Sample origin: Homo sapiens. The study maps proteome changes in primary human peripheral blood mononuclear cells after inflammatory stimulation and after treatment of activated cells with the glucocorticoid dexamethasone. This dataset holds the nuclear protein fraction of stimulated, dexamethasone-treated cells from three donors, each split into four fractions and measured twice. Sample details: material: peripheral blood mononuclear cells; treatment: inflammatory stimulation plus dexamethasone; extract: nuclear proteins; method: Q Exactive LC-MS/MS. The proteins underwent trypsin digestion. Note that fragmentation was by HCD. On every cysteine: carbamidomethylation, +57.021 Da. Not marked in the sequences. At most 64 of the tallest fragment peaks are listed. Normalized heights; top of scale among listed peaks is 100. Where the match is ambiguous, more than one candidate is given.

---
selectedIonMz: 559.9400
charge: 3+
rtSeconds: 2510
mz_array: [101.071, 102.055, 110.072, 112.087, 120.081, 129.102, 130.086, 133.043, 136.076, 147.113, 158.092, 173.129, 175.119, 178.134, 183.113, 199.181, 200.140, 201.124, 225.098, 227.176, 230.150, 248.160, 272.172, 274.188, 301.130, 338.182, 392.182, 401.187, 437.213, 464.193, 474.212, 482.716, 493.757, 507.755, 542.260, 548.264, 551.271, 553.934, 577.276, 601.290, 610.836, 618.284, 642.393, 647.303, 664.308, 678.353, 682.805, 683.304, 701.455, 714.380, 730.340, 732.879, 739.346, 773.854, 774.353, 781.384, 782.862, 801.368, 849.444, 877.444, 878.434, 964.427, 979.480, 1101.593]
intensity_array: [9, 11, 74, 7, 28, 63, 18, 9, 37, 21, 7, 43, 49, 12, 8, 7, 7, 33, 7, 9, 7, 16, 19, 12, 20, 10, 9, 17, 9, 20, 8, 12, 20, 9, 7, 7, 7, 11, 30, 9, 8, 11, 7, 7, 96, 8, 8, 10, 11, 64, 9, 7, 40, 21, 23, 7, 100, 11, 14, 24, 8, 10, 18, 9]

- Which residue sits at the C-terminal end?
  Arginine, R.

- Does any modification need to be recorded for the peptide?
  No reportable modification.

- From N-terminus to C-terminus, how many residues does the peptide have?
  Number of residues: 13.

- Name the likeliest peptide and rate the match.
  1. LSLERDYHSLCER	0.99

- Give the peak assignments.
  imm(E) = 102.055, imm(H) = 110.072, imm(R-NH3) = 112.087, imm(C(cam)) = 133.043, imm(Y) = 136.076, y1-NH3+ = 158.092, a2+ = 173.129, y1+ = 175.119, b2-H2O+ = 183.113, b2+ = 201.124, int. HS = 225.098, int. YH = 301.130, int. HSL = 338.182, y6-H2O++ = 392.182, y6++ = 401.187, y3+ = 464.193, y7++ = 482.716, b8++ = 507.755, b9-H2O++ = 542.260, b9++ = 551.271, precursor-H2O+++ = 553.934, y4+ = 577.276, y9++ = 618.284, y5+ = 664.308, y10++ = 682.805, y10++ 13C = 683.304, b6+ = 714.380, y11-H2O++ = 730.340, y11++ = 739.346, y12-H2O++ = 773.854, y12-NH3++ = 774.353, y12++ = 782.862, y6+ = 801.368, a7+ = 849.444, b7+ = 877.444, y7+ = 964.427